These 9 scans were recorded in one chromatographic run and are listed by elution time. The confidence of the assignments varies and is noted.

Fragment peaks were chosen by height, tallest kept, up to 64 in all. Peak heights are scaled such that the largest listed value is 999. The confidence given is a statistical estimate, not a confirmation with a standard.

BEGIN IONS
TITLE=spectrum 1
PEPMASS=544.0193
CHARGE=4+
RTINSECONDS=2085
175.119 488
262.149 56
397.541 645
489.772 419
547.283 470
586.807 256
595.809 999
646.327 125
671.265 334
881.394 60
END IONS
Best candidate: TESHDTPITPDGEARPHRR as its M+1 isotope
Confidence: 90%
Theoretical neutral mass: 2171.0468 Da
Intensity explained: 99%
Explained peaks:
- y1, 175.119
- y8++, 489.772
- y9++, 547.283
- y10++, 595.809
- y10+++, 397.541
- y11++, 646.327
- b6, 671.265
- b8, 881.394
- y10-H2O++, 586.807

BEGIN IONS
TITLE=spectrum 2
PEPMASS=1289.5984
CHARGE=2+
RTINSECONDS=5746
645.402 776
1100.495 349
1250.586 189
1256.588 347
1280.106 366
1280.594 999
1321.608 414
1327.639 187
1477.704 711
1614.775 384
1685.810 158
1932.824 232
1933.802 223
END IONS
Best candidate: ASLQC(cam)ANFAHGVAGC(cam)GSEDKQTLR as its M+1 isotope
Confidence: 90%
Theoretical neutral mass: 2576.1860 Da
Intensity explained: 96%
Explained peaks:
- y5, 645.402
- y11, 1250.586
- y12, 1321.608
- y14, 1477.704
- y15, 1614.775
- y16, 1685.810
- b10, 1100.495
- b12, 1256.588
- b13, 1327.639
- b19, 1932.824
- parent-H2O++, 1280.106
- parent-NH3++, 1280.594

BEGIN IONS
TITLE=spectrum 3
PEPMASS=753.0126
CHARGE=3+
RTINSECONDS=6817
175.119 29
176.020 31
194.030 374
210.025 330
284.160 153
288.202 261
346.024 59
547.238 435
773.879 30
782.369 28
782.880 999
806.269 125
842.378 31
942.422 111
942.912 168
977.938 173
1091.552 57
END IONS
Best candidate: STLAAEGSDKVVDEC(cam)MKEMR as its M+1 isotope
Confidence: 60%
Alternative assignments: another sequence or form (confidence 40%)
Explained peaks:
- y1, 175.119
- y14++, 842.378
- y16++, 942.422
- y17++, 977.938
- b3-H2O, 284.160

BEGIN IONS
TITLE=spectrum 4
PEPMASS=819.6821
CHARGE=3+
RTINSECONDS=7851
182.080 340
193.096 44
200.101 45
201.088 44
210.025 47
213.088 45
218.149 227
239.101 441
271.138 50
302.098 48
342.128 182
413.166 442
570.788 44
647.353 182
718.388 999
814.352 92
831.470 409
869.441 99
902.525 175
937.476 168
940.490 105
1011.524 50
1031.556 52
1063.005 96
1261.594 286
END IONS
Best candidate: AGAAAEAGKAAAAEADADDM(ox)ADADAGY as its M+1 isotope
Confidence: 90%
Theoretical neutral mass: 2455.0081 Da
Intensity explained: 28%
Explained peaks:
- y1, 182.080
- y2, 239.101
- b3, 200.101
- b4, 271.138
- b11, 869.441
- b12, 940.490
- b13, 1011.524
- b14++, 570.788
- b19++, 814.352
- internal DAD, 302.098

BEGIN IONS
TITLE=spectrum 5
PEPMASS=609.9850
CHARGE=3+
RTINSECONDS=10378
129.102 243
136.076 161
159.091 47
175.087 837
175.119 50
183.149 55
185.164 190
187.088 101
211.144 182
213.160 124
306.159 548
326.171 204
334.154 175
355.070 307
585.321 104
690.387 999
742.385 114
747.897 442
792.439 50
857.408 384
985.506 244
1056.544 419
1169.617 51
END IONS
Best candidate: FWDPLLAKDTN(-nh3)GALQR
Confidence: 50%
Alternative assignments: FWDPLLAKDTNGALQ(-nh3)R (confidence 20%); another sequence or form (confidence 30%)
Explained peaks, assuming the first:
- y1, 175.119
- y7, 742.385
- y8, 857.408
- y9, 985.506
- y10, 1056.544
- y11, 1169.617
- y11++, 585.321
- y13++, 690.387
- y14++, 747.897
- b2, 334.154
- a2, 306.159
- internal PL-CO, 183.149
- internal PL, 211.144
- internal DPL, 326.171
- imm. W, 159.091

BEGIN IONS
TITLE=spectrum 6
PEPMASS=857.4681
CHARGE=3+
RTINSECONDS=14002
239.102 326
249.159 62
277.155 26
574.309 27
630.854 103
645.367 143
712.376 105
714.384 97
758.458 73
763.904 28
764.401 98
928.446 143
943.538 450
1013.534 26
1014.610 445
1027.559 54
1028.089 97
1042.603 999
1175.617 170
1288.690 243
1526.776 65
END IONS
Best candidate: LRDFLLGQVPPLAYKDINYLYG as its M+2 isotope
Confidence: 90%
Theoretical neutral mass: 2567.3788 Da
Intensity explained: 73%
Explained peaks:
- y2, 239.102
- y13, 1526.776
- y13++, 763.904
- b5, 645.367
- b6, 758.458
- b8, 943.538
- b9, 1042.603
- b18++, 1027.559
- a9, 1014.610
- internal YL-CO, 249.159
- internal YL, 277.155
- y13++ M+1, 764.401

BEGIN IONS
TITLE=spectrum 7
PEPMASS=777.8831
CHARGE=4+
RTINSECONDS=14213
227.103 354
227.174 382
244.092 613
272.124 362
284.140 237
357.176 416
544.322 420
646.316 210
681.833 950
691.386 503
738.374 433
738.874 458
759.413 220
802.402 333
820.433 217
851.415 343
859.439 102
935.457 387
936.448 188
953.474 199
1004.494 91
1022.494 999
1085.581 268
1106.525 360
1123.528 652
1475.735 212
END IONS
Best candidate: SQPHSFHIWLELPEPWTSDEFANLAR as its M+1 isotope
Confidence: 90%
Theoretical neutral mass: 3106.4937 Da
Intensity explained: 69%
Explained peaks:
- y5, 544.322
- y6, 691.386
- y7, 820.433
- y8, 935.457
- y9, 1022.494
- y10, 1123.528
- b11++, 681.833
- b12, 1475.735
- b12++, 738.374
- b14++, 851.415
- y9-H2O, 1004.494
- y10-NH3, 1106.525
- y11-H2O++, 646.316
- internal PE, 227.103
- internal PW, 284.140
- b12++ M+1, 738.874

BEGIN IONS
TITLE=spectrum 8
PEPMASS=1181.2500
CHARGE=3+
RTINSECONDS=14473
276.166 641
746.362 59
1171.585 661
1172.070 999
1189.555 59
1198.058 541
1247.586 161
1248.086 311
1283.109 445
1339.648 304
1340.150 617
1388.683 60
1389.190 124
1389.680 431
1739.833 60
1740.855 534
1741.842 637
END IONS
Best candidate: TLGYDTLVIAVGSNTNDFGTLGAAQHC(cam)LFLDTR as its M+1 isotope
Confidence: 90%
Theoretical neutral mass: 3539.7355 Da
Intensity explained: 65%
Explained peaks:
- y2, 276.166
- y9, 1189.555
- y12, 1388.683
- y22++, 1198.058
- y23++, 1247.586
- y24++, 1283.109
- y25++, 1339.648
- y9-H2O, 1171.585
- b7-H2O, 746.362
- y23++ M+1, 1248.086
- y25++ M+1, 1340.150
- y12 M+1, 1389.680

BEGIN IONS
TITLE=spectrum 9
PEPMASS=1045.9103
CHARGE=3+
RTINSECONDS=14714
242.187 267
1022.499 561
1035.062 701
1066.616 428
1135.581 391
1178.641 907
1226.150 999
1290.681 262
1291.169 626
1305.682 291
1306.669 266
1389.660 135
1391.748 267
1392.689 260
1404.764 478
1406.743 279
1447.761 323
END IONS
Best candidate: LKITVEGPLDPENPKVVGLIGSLAESMTAR as its M+1 isotope
Confidence: 90%
Theoretical neutral mass: 3133.7057 Da
Intensity explained: 63%
Explained peaks:
- y10, 1022.499
- y11, 1135.581
- y13, 1305.682
- y14, 1404.764
- y20++, 1035.062
- y24++, 1226.150
- y25++, 1290.681
- b2, 242.187
- b10, 1066.616
- b13, 1406.743

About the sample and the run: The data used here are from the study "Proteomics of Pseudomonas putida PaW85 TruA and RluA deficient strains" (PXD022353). Species of origin: Pseudomonas putida KT2440. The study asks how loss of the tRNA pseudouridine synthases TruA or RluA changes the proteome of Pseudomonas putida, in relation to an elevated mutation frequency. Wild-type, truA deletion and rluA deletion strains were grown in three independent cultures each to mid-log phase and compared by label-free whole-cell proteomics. Conditions of this sample: strain: PaW85 (KT2440 isogenic); material: whole cells; genotype: rluA deletion; medium: M9 glucose + casamino acids; time: mid-log phase. The peptides come from proteins digested with trypsin. Recorded on LTQ Orbitrap XL.